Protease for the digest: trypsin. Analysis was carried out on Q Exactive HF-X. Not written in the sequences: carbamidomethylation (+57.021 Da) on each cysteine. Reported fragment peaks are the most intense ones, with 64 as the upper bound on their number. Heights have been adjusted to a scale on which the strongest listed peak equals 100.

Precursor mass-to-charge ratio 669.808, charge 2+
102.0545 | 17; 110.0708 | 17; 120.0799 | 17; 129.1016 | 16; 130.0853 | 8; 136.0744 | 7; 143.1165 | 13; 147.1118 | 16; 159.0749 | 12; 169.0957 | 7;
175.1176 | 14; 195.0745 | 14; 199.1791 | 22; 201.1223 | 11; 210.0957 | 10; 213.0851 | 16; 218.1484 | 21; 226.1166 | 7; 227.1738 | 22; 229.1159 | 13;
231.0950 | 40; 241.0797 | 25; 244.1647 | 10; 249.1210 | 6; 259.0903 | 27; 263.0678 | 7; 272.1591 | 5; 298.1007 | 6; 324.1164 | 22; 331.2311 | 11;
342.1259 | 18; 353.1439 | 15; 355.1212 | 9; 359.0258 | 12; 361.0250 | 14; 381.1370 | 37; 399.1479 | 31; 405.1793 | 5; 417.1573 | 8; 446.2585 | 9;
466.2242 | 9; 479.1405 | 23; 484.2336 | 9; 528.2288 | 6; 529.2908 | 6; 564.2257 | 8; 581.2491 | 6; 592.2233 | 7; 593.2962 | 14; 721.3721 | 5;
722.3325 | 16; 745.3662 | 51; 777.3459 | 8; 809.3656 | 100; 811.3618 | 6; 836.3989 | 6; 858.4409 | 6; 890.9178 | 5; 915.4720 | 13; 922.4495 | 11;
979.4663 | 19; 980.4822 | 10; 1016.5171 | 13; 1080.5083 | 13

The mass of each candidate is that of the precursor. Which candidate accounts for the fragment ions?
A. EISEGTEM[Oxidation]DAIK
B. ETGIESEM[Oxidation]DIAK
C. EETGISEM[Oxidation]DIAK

EETGISEM[Oxidation]DIAK, option C. The number of matched b and y ions is 5 for A, 8 for B and 12 for C.

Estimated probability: 99%
Matched peaks:
a1+ 102.0545
y1-H2O+ 129.1016
y1-NH3+ 130.0853
y1+ 147.1118
internal TG 159.0749
y2-NH3+ 201.1223
y2+ 218.1484
internal DI 229.1159
a2+ 231.0950
b2-H2O+ 241.0797
b2+ 259.0903
internal M[Oxidation]D 263.0678
internal TGI 272.1591
y3+ 331.2311
b3-H2O+ 342.1259
b4-H2O+ 399.1479
b4+ 417.1573
y4+ 446.2585
internal SEM[Oxidation]D 479.1405
y5-CH4SO+ 529.2908
y5+ 593.2962
y6+ 722.3325
y7-CH4SO+ 745.3662
y7+ 809.3656
y9-CH4SO+ 915.4720
y8+ 922.4495
y9+ 979.4663
y10-CH4SO+ 1016.5171
y10+ 1080.5083